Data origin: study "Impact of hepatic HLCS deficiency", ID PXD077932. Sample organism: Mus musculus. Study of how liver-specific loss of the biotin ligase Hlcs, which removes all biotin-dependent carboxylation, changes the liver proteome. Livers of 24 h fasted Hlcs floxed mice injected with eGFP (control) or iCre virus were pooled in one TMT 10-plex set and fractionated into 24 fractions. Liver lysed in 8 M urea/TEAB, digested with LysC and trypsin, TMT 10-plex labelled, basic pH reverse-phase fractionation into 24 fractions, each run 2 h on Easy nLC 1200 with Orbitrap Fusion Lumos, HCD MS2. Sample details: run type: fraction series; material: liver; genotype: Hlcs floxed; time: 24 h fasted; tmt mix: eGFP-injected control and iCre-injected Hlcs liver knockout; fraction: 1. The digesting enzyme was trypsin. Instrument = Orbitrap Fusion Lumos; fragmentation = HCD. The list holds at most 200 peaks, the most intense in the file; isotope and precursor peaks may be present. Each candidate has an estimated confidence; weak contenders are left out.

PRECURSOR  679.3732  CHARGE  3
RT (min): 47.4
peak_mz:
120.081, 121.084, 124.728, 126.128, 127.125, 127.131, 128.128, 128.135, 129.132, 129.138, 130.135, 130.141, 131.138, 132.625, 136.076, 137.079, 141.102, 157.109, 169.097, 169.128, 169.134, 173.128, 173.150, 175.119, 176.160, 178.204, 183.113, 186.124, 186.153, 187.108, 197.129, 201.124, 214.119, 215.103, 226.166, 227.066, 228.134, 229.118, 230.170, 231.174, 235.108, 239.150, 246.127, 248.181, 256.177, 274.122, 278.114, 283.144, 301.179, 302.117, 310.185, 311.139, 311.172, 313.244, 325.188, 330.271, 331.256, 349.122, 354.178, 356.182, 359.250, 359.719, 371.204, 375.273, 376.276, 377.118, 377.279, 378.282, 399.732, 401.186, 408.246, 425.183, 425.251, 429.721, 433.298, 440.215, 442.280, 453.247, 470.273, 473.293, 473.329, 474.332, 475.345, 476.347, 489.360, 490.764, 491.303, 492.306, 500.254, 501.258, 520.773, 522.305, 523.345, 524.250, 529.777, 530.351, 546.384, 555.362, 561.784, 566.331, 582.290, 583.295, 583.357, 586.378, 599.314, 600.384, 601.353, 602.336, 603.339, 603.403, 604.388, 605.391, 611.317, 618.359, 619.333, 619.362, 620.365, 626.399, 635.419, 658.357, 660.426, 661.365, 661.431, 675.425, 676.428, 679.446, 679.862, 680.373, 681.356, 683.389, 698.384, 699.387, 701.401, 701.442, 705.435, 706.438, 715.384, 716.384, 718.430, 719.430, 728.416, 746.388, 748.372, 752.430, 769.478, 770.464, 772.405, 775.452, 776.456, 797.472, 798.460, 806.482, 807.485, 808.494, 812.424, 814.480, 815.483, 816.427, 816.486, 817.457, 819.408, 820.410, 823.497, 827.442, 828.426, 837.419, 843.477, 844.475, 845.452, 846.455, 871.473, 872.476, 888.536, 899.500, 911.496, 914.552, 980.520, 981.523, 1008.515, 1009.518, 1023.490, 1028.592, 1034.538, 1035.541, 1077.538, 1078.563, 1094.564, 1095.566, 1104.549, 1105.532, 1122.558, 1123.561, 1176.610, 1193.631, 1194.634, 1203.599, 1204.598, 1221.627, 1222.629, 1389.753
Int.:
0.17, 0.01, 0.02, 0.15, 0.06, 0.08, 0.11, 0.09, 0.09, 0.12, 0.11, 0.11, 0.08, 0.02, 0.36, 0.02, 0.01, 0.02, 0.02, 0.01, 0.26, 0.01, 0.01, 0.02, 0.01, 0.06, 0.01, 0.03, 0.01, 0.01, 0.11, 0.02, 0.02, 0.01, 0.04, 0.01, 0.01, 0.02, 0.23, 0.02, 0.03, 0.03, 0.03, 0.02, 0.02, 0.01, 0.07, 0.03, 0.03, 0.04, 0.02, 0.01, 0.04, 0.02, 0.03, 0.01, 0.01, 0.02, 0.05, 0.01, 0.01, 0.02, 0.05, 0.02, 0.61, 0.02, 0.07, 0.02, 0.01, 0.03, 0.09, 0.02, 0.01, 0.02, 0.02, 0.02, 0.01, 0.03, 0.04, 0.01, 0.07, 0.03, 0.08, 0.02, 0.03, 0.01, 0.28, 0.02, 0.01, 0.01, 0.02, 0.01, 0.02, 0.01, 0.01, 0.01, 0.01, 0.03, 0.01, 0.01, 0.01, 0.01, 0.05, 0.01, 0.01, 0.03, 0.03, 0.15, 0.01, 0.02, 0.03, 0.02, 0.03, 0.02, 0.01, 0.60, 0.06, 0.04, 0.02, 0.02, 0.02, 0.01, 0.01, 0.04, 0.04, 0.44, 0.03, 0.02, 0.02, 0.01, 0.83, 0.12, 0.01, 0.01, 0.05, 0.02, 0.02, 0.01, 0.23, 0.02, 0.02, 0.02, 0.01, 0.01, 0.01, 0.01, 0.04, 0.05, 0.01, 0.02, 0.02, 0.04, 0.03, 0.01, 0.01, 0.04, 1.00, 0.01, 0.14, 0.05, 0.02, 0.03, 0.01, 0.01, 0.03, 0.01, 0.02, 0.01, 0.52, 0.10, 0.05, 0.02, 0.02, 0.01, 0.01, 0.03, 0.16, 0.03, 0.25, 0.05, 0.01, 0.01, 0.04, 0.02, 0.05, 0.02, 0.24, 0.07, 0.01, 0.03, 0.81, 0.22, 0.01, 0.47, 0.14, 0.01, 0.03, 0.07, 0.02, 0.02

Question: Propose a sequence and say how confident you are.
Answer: VRDVLDFYNVPVQDK(+229.16) (0.99)

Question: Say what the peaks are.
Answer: 815.483 is y5, 698.384 is b6, 1122.558 is b9, 376.276 is y1, 619.362 is y3, 845.452 is b7, 1193.631 is a10, 136.076 is Imm-Y, 491.303 is y2, 169.134 is internal VP-CO, 1008.515 is b8, 1094.564 is a9, 230.170 is intact tag, 718.430 is y4, 1123.561 is b9 13C, 120.081 is b2-NH3 2+, 980.520 is a8, 602.336 is y3-NH3, 126.128 is reporter ion, 816.486 is y5 13C, 1194.634 is a10 13C, 129.138 is reporter ion, 699.387 is b6 13C, 128.128 is reporter ion, 130.141 is reporter ion, 197.129 is internal VP, 130.135 is reporter ion, 846.455 is b7 13C, 129.132 is reporter ion, 128.135 is reporter ion, 408.246 is y5 2+, 131.138 is reporter ion, 127.131 is reporter ion, 377.279 is y1 13C, 278.114 is internal YN, 1095.566 is a9 13C, 1221.627 is b10, 620.365 is y3 13C, 127.125 is reporter ion, 583.357 is b5, 354.178 is b3-NH3, 817.457 is a7, 1009.518 is b8 13C, 371.204 is b3, 311.172 is internal NVP, 470.273 is b4, 555.362 is a5, 1105.532 is b9-NH3, 301.179 is y3-H2O 2+, 453.247 is b4-NH3, 186.124 is internal NV-CO, 601.353 is y3-H2O, 981.523 is a8 13C, 239.150 is b2-NH3, 325.188 is internal PVQ, 283.144 is internal FY-CO, 1204.598 is b10-NH3, 611.317 is b10 2+, 828.426 is b7-NH3, 914.552 is y6, 492.306 is y2 13C, 719.430 is y4 13C, 1222.629 is b10 13C, 798.460 is y5-NH3, 201.124 is internal LD-CO, 681.356 is b6-NH3, 256.177 is b2, 440.215 is internal PVQD, 797.472 is y5-H2O, 310.185 is y3 2+, 425.183 is internal FYN, 231.174 is intact tag 13C, 359.719 is y4 2+, 137.079 is Imm-Y 13C, 214.119 is internal NV, 378.282 is y1 13C2, 229.118 is internal LD, 603.339 is y3-NH3 13C, 524.250 is internal FYNV, 827.442 is b7-H2O, 399.732 is y5-NH3 2+, 187.108 is internal DV-CO, 359.250 is y1-NH3, 566.331 is b5-NH3, 701.401 is y4-NH3, 215.103 is internal DV, 1028.592 is y7, 228.134 is internal VQ, 473.293 is y2-H2O, 311.139 is internal FY, 561.784 is b9 2+, 442.280 is a4, 1104.549 is b9-H2O

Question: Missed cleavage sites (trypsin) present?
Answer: missed=1; after R2.

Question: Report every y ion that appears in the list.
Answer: y1, y2, y3, y4, y5, y6 and y7.